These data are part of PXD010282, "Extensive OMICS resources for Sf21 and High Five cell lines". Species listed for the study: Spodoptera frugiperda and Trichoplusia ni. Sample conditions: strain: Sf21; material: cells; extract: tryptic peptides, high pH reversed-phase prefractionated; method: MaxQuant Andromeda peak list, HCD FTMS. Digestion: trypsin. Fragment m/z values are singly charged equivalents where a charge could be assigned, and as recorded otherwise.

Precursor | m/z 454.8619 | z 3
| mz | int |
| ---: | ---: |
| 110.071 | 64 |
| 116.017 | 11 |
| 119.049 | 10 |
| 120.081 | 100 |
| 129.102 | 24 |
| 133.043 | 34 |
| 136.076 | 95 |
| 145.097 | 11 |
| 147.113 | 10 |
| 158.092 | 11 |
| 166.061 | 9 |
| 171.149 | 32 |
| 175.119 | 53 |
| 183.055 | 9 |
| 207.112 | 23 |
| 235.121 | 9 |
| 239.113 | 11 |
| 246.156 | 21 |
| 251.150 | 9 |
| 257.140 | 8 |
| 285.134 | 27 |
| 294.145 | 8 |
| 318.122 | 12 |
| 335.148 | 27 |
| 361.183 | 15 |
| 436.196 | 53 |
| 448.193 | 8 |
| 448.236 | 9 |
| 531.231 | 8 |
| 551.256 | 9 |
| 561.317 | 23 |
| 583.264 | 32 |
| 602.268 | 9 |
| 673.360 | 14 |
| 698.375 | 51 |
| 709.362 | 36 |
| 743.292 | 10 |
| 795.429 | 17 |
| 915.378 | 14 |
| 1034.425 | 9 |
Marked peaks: 120.08 [F immonium]; 136.08 [Y immonium]; 110.07 [H immonium]; 436.20 [y_3]; 175.12 [y_1]; 133.04 [C(cam) immonium]; 583.26 [y_4]; 335.15 [y_2]; 285.13 [int. FH]; 915.38 [y_7]; 318.12 [y_2-NH3]; 158.09 [y_1-NH3]; 239.11 [int. HT]; 743.29 [y_5]; 1034.43 [y_8-H2O]; 602.27 [b_5-H2O]; 448.19 [b_3]; 531.23 [b_4-H2O]; 257.14 [int. FH-CO]
Interpretation: YFHTAC(cam)FTC(cam)R
How sure: very high, 99%
Modifications: carbamidomethylation on C6 and carbamidomethylation on C9 | Precursor mass error: -0.5 ppm | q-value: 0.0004 | Measured neutral mass: 1361.564 Da | Order taken from the database: Y1-H3, T4-A5